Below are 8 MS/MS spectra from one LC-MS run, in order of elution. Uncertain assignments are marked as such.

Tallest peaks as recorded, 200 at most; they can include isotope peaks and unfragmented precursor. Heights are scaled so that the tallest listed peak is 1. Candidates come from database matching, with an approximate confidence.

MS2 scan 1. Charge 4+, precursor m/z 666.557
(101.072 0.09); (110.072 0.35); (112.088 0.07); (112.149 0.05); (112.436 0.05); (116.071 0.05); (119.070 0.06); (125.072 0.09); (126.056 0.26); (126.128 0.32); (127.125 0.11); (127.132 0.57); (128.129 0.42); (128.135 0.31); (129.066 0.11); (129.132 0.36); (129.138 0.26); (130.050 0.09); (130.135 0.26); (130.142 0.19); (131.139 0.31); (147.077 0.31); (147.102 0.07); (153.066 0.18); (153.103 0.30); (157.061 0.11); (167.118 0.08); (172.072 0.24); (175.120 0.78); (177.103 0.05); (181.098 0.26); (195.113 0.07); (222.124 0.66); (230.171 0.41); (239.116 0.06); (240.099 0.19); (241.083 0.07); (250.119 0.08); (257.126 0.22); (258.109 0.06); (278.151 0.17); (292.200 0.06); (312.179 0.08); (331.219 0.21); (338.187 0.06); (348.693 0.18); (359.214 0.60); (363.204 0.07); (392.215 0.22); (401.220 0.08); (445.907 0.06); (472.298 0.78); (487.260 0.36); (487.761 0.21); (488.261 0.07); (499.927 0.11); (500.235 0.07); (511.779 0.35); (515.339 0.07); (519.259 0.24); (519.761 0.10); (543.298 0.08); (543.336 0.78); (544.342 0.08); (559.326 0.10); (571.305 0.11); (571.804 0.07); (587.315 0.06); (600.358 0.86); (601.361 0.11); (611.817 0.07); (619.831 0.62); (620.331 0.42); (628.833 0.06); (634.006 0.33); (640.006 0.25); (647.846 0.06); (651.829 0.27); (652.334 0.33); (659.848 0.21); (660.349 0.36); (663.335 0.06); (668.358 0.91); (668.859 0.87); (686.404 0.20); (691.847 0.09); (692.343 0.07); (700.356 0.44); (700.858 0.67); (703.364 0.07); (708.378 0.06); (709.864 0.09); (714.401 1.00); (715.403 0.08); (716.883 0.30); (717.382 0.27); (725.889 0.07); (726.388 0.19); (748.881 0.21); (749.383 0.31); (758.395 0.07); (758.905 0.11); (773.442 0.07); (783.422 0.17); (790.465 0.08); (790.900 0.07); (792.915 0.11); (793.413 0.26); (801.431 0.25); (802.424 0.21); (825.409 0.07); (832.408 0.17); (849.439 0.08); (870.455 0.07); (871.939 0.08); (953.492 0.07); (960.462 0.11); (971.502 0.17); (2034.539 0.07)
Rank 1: (tmt)-ELAGNSST(ph)PPPVS(ph)PGRGNPM(ox)HR [likely, 80%] or (tmt)-ELAGNSS(ph)TPPPVS(ph)PGRGNPM(ox)HR [unlikely, 20%]
Same sequence; the site is what is uncertain.
Precursor neutral mass: 2662.199 Da
Annotated peaks (top candidate): 714.40 b5, 600.36 b4, 472.30 b2, 175.12 y1, 543.34 b3, 700.86 y13-98(2+) isotope, 359.21 b1, 127.13 reporter, 700.36 y13-98(2+), 128.13 reporter, 230.17 cleaved tag, 487.26 y9-64(2+), 129.13 reporter, 110.07 imm H, 652.33 y12-98(2+) isotope, 126.13 reporter, 131.14 reporter, 128.14 reporter, 749.38 y14-98(2+) isotope, 651.83 y12-98(2+), 129.14 reporter, 130.14 reporter, 801.43 b6, 519.26 y9(2+), 748.88 y14-98(2+), 331.22 a1, 487.76 y9-64(2+) isotope, 686.40 a5, 130.14 reporter, 971.50 b8-98, 783.42 b6-18, 127.13 reporter, 601.36 b4 isotope, 519.76 y9(2+) isotope, 312.18 y2, 715.40 b5 isotope, 544.34 b3 isotope, 488.26 y9-64(2+) 2nd isotope, 112.09 imm R-17, 515.34 a3, 870.46 b7-18, 773.44 a6, 663.34 y6-64

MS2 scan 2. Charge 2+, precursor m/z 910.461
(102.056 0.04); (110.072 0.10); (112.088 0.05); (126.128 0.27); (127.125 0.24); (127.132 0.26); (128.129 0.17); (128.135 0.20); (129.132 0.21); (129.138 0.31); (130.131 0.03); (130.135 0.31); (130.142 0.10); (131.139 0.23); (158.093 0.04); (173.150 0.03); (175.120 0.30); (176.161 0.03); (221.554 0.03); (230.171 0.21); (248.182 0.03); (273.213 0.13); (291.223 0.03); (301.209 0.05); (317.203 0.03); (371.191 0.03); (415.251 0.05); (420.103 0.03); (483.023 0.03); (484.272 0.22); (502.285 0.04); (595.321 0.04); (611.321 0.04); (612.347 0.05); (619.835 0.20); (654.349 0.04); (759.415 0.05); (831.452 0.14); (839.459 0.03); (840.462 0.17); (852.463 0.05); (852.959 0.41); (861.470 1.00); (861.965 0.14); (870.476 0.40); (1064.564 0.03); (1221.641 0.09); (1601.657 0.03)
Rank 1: (tmt)-ANS(ph)PPREFPPATAR [probable, 90%]
Calculated monoisotopic mass: 1818.8981 Da
Explained intensity: 75%
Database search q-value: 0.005
Precursor neutral mass: 1818.907 Da
Annotated peaks: 861.47 precursor-98(2+), 129.14 reporter, 130.14 reporter, 175.12 y1, 126.13 reporter, 127.13 reporter, 127.13 reporter, 131.14 reporter, 484.27 b3-98, 129.13 reporter, 230.17 cleaved tag, 128.14 reporter, 619.84 y11(2+), 128.13 reporter, 861.97 precursor-98(2+) isotope, 273.21 a1, 130.14 reporter, 1221.64 y11-17, 301.21 b1, 759.42 y7, 415.25 b2, 112.09 imm R-17, 612.35 y6, 158.09 y1-17, 611.32 y11-17(2+), 595.32 y6-17, 654.35 y12-98(2+), 102.06 imm E, 130.13 reporter

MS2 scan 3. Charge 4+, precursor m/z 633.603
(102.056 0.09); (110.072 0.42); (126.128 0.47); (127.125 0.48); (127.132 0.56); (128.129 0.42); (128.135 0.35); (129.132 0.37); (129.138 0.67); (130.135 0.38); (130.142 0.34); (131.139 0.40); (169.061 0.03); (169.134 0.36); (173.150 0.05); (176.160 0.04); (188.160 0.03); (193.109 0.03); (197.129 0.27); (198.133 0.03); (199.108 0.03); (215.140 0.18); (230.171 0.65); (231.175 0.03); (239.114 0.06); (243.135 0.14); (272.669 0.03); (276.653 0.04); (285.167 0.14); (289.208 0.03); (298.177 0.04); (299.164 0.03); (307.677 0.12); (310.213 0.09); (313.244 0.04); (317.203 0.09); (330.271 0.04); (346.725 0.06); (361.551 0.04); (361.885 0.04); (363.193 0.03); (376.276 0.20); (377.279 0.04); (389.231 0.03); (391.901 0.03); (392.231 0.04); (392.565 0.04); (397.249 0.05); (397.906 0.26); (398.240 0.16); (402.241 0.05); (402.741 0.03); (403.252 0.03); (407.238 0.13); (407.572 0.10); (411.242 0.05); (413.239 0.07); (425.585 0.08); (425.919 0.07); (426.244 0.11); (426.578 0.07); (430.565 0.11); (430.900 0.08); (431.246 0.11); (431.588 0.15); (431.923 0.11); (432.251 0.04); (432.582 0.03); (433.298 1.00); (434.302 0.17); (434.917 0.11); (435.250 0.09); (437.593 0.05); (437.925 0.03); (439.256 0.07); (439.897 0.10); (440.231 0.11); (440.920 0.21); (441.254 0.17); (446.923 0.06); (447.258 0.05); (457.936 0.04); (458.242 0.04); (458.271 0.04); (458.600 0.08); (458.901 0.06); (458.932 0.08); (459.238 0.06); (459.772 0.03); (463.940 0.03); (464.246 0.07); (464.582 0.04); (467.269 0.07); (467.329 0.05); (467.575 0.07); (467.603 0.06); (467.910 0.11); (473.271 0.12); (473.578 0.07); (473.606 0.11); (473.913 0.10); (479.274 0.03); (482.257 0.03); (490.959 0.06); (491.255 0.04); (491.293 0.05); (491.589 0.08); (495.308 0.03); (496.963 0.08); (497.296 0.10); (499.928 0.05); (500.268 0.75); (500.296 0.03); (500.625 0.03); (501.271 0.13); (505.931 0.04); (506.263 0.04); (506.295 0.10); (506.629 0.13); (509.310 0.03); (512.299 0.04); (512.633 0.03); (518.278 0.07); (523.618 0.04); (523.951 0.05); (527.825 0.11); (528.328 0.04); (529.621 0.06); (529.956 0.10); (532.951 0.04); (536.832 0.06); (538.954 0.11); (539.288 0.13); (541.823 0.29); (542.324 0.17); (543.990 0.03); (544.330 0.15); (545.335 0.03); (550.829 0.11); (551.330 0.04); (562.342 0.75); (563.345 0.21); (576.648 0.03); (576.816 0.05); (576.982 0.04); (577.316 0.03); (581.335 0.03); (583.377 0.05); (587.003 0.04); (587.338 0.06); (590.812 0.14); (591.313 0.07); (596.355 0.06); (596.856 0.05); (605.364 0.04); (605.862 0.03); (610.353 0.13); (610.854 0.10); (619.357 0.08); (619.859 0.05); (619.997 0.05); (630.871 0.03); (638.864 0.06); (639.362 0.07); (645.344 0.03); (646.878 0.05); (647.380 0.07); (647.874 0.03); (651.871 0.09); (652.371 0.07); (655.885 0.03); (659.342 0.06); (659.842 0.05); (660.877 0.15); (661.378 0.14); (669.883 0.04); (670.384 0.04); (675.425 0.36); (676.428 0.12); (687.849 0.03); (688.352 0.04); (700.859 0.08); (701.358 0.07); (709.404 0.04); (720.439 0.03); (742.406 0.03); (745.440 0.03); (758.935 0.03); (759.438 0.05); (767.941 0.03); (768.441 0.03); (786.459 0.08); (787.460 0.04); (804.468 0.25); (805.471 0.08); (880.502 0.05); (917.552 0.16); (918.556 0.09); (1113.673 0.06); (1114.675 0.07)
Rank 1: (tmt)-SNS(ph)PQK(tmt)HTPVLELEGK(tmt) [confident, 98%]
Calculated monoisotopic mass: 2530.3765 Da
Explained intensity: 66%
Precursor neutral mass: 2530.383 Da
Annotated peaks: 433.30 y2, 562.34 y3, 500.27 b3-98, 129.14 reporter, 230.17 cleaved tag, 127.13 reporter, 127.13 reporter, 126.13 reporter, 128.13 reporter, 110.07 imm H, 131.14 reporter, 130.14 reporter, 129.13 reporter, 169.13 PV-28 internal, 675.43 y4, 128.14 reporter, 130.14 reporter, 541.82 b6-98(2+), 197.13 PV internal, 804.47 y5, 563.35 y3 isotope, 376.28 y1, 215.14 LE-28 internal, 434.30 y2 isotope, 542.32 b6-98(2+) isotope, 917.55 y6, 660.88 b8-98(2+), 544.33 y3-18, 661.38 b8-98(2+) isotope, 243.14 LE internal, 590.81 b6(2+), 610.35 b7-98(2+), 501.27 b3-98 isotope, 539.29 b10(3+) isotope, 676.43 y4 isotope, 431.25 b2, 440.23 b7(3+) isotope, 538.95 b10(3+), 439.90 b7(3+), 610.85 b7-98(2+) isotope, 473.91 b8(3+) isotope, 102.06 imm E, 918.56 y6 isotope, 310.21 PVL internal, 317.20 b1, 805.47 y5 isotope, 700.86 b8-18(2+), 786.46 y5-18, 473.58 b8(3+), 701.36 b8-18(2+) isotope, 413.24 b2-18, 439.26 PVLE internal, 591.31 b6(2+) isotope, 1114.68 y8 isotope, 239.11 HT internal, 659.34 b7(2+), 1113.67 y8, 583.38 PQK(tmt) internal, 659.84 b7(2+) isotope, 505.93 b9(3+), 377.28 y1 isotope, 576.98 b11(3+) isotope, 787.46 y5-18 isotope, 298.18 TPV internal, 709.40 b9-98(2+), 506.26 b9(3+) isotope, 432.25 b2 isotope, 500.30 y7-17(2+), 231.18 cleaved tag isotope, 272.67 y3-18(2+), 577.32 b11(3+) 2nd isotope, 199.11 TP internal, 198.13 PV internal isotope, 576.65 b11(3+), 289.21 a1, 403.25 a2, 720.44 PQK(tmt)H internal, 758.94 b10-98(2+), 545.34 y3-18 isotope

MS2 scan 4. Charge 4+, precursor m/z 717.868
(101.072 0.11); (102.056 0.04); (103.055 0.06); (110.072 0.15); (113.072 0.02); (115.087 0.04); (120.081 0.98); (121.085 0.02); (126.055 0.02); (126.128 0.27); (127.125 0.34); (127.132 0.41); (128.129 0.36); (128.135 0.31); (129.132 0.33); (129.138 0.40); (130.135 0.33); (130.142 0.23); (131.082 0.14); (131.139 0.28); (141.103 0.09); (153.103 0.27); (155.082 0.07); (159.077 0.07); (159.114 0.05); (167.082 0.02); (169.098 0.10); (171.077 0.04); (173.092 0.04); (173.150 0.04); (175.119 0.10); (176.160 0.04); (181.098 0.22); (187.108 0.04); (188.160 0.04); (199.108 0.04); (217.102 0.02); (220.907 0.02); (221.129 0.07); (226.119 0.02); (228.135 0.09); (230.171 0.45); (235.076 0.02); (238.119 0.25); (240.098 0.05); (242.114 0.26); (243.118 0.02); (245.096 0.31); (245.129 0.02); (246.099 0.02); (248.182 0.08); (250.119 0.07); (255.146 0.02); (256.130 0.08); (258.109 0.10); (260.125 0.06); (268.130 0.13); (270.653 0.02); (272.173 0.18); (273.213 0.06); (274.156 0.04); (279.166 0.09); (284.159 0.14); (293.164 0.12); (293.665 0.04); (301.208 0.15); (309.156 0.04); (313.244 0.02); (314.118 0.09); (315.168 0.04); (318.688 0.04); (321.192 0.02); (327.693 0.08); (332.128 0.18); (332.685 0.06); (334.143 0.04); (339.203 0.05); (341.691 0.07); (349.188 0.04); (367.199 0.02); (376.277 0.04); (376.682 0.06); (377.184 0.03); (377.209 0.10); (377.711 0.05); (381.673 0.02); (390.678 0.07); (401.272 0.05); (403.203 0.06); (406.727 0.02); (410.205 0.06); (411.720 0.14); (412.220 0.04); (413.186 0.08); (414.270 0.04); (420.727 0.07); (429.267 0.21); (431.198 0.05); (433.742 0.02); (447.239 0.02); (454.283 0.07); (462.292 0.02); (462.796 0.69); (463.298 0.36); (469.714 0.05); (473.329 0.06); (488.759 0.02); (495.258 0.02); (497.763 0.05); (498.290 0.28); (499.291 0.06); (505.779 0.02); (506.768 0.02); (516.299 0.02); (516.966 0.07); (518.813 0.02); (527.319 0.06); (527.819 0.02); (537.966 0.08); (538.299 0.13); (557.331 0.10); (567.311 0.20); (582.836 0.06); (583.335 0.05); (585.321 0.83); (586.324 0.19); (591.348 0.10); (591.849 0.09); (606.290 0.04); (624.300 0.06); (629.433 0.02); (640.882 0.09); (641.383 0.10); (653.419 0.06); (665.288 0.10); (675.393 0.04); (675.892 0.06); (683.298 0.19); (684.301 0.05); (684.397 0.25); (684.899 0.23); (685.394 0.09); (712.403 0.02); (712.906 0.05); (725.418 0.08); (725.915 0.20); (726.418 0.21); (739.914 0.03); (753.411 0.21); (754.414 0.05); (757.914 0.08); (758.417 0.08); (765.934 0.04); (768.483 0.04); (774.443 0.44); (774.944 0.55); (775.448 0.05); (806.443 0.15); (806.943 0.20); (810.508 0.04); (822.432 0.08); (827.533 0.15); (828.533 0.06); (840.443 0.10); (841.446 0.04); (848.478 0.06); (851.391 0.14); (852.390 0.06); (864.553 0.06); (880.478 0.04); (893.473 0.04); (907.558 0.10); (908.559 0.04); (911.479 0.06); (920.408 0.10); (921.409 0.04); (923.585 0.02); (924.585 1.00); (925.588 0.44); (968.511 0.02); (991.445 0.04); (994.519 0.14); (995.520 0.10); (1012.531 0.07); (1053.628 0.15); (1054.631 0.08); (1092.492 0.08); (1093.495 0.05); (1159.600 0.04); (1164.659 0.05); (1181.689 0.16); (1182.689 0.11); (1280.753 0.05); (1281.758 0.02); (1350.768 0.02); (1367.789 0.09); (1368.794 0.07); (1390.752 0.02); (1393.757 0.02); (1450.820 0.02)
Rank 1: (tmt)-AQS(ph)SPASATFPM(ox)SVQEPPTK(tmt)PR [likely, 80%] or (tmt)-AQSS(ph)PASATFPM(ox)SVQEPPTK(tmt)PR [unlikely, 20%]
Same sequence; the site is what is uncertain.
Precursor neutral mass: 2867.443 Da
Annotated peaks (top candidate): 924.59 y6, 120.08 imm F, 585.32 b4-98, 462.80 y6(2+), 774.94 y12-64(2+) isotope, 230.17 cleaved tag, 774.44 y12-64(2+), 925.59 y6 isotope, 127.13 reporter, 129.14 reporter, 128.13 reporter, 463.30 y6(2+) isotope, 127.13 reporter, 129.13 reporter, 130.14 reporter, 245.10 PM(ox) internal, 128.14 reporter, 498.29 b3-98, 131.14 reporter, 126.13 reporter, 242.11 SAT-18 internal, 684.40 y10(2+), 238.12 SPA-18 internal, 130.14 reporter, 684.90 y10(2+) isotope, 181.10 PT-18 internal, 753.41 b6-98, 429.27 b2, 726.42 y11-64(2+) isotope, 725.92 y11-64(2+), 806.94 y12(2+) isotope, 683.30 b4, 586.32 b4-98 isotope, 272.17 y2, 332.13 PM(ox)S internal, 1181.69 y8, 806.44 y12(2+), 827.53 y5, 301.21 b1, 1053.63 y7, 851.39 b6, 131.08 AS-28 internal, 538.30 y12(3+) isotope, 1182.69 y8 isotope, 101.07 imm Q, 641.38 y9(2+) isotope, 591.35 y8(2+), 258.11 QE internal, 169.10 PA internal, 920.41 b7-18, 840.44 b7-98, 907.56 y6-17, 665.29 b4-18, 175.12 y1, 640.88 y9(2+), 141.10 PA-28 internal, 228.14 VQ internal, 591.85 y8(2+) isotope, 1367.79 y10, 314.12 PM(ox)S-18 internal, 1092.49 b9-18, 256.13 SPA internal, 537.97 y12(3+), 1054.63 y7 isotope, 758.42 y11(2+) isotope, 757.91 y11(2+), 155.08 AT-18 internal, 1012.53 b9-98, 1368.79 y10 isotope, 454.28 y6-17(2+), 159.08 AS internal, 260.13 SAT internal, 499.29 b3-98 isotope, 273.21 a1, 653.42 PPTK(tmt) internal, 675.89 y10-18(2+) isotope, 582.84 y8-17(2+), 527.32 y7(2+), 911.48 b8-98, 828.53 y5 isotope, 852.39 b6 isotope, 754.41 b6-98 isotope, 775.45 y12-64(2+) 2nd isotope, 431.20 PM(ox)SV internal, 1093.50 b9-18 isotope, 684.30 b4 isotope, 583.34 y8-17(2+) isotope, 1280.75 y9, 240.10 QE-18 internal, 401.27 a2, 159.11 SV-28 internal, 1164.66 y8-17, 187.11 SV internal, 199.11 PT internal, 991.45 b8-18, 908.56 y6-17 isotope, 102.06 imm E, 921.41 b7-18 isotope, 414.27 y5(2+), 1159.60 b10-98, 841.45 b7-98 isotope, 315.17 SVQ internal, 334.14 M(ox)SV internal, 675.39 y10-18(2+), 173.09 AT internal, 810.51 y5-17, 243.12 SAT-18 internal isotope, 121.09 imm F isotope, 1450.82 y11-64, 235.08 M(ox)S internal, 1281.76 y9 isotope, 217.10 PM(ox)-28 internal, 246.10 PM(ox) internal isotope, 629.43 y3, 527.82 y7(2+) isotope, 255.15 y2-17, 245.13 FP internal, 1350.77 y10-17

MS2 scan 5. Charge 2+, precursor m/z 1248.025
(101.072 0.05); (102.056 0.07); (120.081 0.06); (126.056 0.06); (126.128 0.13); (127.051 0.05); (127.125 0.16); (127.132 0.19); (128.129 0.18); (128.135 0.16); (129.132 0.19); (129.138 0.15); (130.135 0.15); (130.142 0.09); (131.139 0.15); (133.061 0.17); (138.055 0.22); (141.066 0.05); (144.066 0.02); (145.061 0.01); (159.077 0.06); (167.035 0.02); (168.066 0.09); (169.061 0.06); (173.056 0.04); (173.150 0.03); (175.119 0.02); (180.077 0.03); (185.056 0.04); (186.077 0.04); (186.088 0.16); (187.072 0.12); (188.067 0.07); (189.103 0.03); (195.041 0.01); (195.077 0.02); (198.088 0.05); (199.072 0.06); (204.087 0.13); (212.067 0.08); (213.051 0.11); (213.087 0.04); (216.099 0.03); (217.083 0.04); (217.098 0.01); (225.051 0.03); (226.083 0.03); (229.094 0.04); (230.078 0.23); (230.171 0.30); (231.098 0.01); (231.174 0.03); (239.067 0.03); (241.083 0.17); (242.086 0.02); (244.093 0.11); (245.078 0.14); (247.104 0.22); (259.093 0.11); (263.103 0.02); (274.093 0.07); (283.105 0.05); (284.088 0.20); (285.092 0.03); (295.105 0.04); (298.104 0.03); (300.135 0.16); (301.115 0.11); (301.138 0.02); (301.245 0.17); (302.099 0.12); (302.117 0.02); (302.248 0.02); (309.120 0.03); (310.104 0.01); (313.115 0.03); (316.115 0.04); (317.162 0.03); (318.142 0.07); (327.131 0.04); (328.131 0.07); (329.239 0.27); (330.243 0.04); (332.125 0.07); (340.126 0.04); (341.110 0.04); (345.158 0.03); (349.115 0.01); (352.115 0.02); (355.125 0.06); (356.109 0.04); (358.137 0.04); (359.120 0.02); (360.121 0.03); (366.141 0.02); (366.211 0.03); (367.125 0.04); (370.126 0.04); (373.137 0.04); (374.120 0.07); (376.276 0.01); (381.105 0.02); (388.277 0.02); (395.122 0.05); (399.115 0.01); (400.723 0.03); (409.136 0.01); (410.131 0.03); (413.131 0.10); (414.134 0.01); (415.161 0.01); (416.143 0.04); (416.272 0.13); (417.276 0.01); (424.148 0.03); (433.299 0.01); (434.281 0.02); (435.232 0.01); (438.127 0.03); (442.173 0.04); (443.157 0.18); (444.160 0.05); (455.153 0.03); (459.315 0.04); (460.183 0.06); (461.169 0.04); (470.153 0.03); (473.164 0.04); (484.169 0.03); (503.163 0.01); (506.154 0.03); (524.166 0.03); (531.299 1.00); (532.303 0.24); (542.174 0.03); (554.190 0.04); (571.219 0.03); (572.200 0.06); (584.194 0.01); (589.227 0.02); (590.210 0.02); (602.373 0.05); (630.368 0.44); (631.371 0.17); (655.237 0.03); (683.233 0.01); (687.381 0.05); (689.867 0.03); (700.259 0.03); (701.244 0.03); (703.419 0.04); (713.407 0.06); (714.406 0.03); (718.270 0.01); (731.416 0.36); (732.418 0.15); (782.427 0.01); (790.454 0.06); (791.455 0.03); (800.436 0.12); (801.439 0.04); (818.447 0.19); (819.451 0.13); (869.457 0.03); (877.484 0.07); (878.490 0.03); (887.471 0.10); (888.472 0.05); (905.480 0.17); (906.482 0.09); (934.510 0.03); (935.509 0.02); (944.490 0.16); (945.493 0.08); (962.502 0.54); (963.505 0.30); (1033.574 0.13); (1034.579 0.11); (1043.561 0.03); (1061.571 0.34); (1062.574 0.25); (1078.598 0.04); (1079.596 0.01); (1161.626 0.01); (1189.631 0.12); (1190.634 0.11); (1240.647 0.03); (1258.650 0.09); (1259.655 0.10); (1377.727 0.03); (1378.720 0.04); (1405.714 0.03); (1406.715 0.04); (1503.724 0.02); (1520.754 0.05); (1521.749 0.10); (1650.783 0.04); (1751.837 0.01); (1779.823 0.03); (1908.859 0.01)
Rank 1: (tmt)-VSDVTSSGVQS(ph)FDEEEGDANN [confident, 99%]
Calculated monoisotopic mass: 2494.0224 Da
Explained intensity: 74%
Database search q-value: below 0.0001
Precursor neutral mass: 2494.035 Da
Annotated peaks: 531.30 b3, 962.50 b8, 630.37 b4, 731.42 b5, 1061.57 b9, 230.17 cleaved tag, 963.51 b8 isotope, 329.24 b1, 1062.57 b9 isotope, 532.30 b3 isotope, 230.08 y2-17, 247.10 y2, 284.09 EGD-18 internal, 127.13 reporter, 129.13 reporter, 818.45 b6, 128.13 reporter, 133.06 y1, 905.48 b7, 241.08 EE-18 internal, 301.25 a1, 631.37 b4 isotope, 944.49 b8-18, 186.09 AN internal, 127.13 reporter, 128.14 reporter, 130.14 reporter, 129.14 reporter, 732.42 b5 isotope, 131.14 reporter, 245.08 DE internal, 819.45 b6 isotope, 1033.57 a9, 126.13 reporter, 416.27 b2, 187.07 EG internal, 800.44 b6-18, 302.10 EGD internal, 1189.63 b10, 301.12 y3-17, 244.09 GDA internal, 1034.58 a9 isotope, 1190.63 b10 isotope, 259.09 EE internal, 887.47 b7-18, 1259.66 b11-98 isotope, 906.48 b7 isotope, 130.14 reporter, 1258.65 b11-98, 945.49 b8-18 isotope, 877.48 a7, 318.14 y3, 102.06 imm E, 374.12 DEE internal, 169.06 EG-18 internal, 713.41 b5-18, 159.08 EG-28 internal, 790.45 a6, 120.08 imm F, 602.37 a4, 888.47 b7-18 isotope, 127.05 SG-18 internal, 101.07 imm Q, 1520.75 b13-98, 801.44 b6-18 isotope, 473.16 y5-17, 229.09 y2-18, 173.06 GD internal, 703.42 a5, 416.14 y4-17, 1406.72 b12-98 isotope, 356.11 DEE-18 internal, 358.14 GDAN internal, 316.12 EEG internal, 373.14 EGDA internal, 330.24 b1 isotope, 217.08 DE-28 internal, 1043.56 b9-18, 714.41 b5-18 isotope, 791.46 a6 isotope, 878.49 a7 isotope, 231.17 cleaved tag isotope, 298.10 EEG-18 internal, 285.09 EGD-18 internal isotope, 1405.71 b12-98, 934.51 a8, 388.28 a2, 302.25 a1 isotope, 935.51 a8 isotope, 242.09 EE-18 internal isotope, 263.10 FD internal, 415.16 y4-18, 417.28 b2 isotope, 145.06 SG internal, 503.16 DEEE internal, 231.10 EE-28 internal

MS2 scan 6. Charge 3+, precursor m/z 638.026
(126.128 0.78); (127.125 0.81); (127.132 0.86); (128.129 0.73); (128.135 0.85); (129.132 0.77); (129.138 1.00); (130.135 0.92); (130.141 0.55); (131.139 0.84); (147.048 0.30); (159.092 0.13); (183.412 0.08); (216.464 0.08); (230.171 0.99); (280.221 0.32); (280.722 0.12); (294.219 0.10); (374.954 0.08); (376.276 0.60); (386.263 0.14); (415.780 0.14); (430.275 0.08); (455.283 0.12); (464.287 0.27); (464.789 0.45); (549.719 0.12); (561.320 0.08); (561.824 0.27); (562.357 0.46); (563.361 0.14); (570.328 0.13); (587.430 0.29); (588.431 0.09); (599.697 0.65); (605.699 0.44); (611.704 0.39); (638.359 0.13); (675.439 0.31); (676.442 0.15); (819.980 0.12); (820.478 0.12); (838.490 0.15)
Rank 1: (tmt)-K(tmt)PSSS(ph)PDLWK(tmt) [likely, 65%] or (tmt)-K(tmt)PSS(ph)SPDLWK(tmt) [unlikely, 25%] or (tmt)-K(tmt)PS(ph)SSPDLWK(tmt) [unlikely, 5%]
Same sequence; the site is what is uncertain.
Precursor neutral mass: 1911.056 Da
Annotated peaks (top candidate): 129.14 reporter, 230.17 cleaved tag, 130.14 reporter, 127.13 reporter, 128.14 reporter, 131.14 reporter, 127.13 reporter, 126.13 reporter, 129.13 reporter, 128.13 reporter, 376.28 y1, 130.14 reporter, 562.36 y2, 675.44 y3, 587.43 b1, 464.29 b5-98(2+), 676.44 y3 isotope, 563.36 y2 isotope, 386.26 b3(2+), 570.33 b7-98(2+), 159.09 imm W, 294.22 b1(2+), 588.43 b1 isotope

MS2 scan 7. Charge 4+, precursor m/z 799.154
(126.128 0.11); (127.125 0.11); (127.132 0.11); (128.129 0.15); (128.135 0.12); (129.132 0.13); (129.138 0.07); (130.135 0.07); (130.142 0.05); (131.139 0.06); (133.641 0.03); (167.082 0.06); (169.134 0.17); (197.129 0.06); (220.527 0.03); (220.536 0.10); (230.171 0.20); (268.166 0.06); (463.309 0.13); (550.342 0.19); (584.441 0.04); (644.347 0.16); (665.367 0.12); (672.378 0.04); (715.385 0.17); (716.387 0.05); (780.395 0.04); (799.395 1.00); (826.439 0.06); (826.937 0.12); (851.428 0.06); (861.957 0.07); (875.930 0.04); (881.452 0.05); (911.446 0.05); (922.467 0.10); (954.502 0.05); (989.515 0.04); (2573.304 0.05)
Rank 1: (tmt)-GLEDAPS(ph)PSK(tmt)GGDAPSAPVAADDSSK(tmt) [probable, 85%]
Calculated monoisotopic mass: 3192.5796 Da
Explained intensity: 66%
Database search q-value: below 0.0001
Precursor neutral mass: 3192.587 Da
Annotated peaks: 230.17 cleaved tag, 550.34 y3, 169.13 PV-28 internal, 715.39 b5, 644.35 b4, 128.13 reporter, 463.31 y2, 129.13 reporter, 128.14 reporter, 826.94 b13-98(2+) isotope, 665.37 y4, 127.13 reporter, 127.13 reporter, 126.13 reporter, 922.47 y7, 130.14 reporter, 129.14 reporter, 861.96 b14-98(2+), 197.13 PV internal, 826.44 b13-98(2+), 268.17 APV internal, 131.14 reporter, 851.43 y6, 130.14 reporter, 881.45 b7-98, 716.39 b5 isotope, 989.52 b17-98(2+), 780.40 y5

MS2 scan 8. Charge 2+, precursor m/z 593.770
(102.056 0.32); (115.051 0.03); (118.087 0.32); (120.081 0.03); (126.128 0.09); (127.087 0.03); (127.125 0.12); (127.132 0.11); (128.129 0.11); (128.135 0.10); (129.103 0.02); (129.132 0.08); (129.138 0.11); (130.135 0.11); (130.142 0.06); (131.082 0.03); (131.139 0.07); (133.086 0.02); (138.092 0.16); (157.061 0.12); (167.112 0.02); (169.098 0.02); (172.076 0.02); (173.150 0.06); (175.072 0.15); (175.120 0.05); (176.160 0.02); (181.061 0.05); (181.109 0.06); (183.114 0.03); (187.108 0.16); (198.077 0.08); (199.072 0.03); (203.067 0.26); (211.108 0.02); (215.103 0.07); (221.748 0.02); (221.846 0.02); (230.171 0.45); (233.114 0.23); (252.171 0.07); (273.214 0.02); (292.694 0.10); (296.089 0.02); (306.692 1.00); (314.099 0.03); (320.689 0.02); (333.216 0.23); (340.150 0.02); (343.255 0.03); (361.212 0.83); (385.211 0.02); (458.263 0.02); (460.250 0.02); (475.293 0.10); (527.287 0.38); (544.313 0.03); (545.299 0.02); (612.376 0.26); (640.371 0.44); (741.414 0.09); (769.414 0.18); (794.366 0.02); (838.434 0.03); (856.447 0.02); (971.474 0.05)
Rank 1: (tmt)-MPS(ph)IESDV [confident, 99%]
Calculated monoisotopic mass: 1185.5191 Da
Explained intensity: 62%
Precursor neutral mass: 1185.525 Da
Annotated peaks: 361.21 b1, 230.17 cleaved tag, 640.37 b4-98, 527.29 b3-98, 118.09 y1, 102.06 imm E, 203.07 SD internal, 233.11 y2, 333.22 a1, 769.41 b5-98, 175.07 SD-28 internal, 127.13 reporter, 127.13 reporter, 128.13 reporter, 129.14 reporter, 130.14 reporter, 128.14 reporter, 126.13 reporter, 129.13 reporter, 131.14 reporter, 215.10 y2-18, 130.14 reporter, 971.47 b7-98, 856.45 b6-98, 458.26 b2

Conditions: The biological material was derived from Mus musculus. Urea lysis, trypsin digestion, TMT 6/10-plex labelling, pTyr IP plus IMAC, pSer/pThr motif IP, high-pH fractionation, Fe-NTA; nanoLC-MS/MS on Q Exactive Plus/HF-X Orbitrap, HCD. The sample: method: TMT labelled, phosphopeptide enrichment, LC-MS/MS. Protease: trypsin. The experiment used HCD for fragmentation.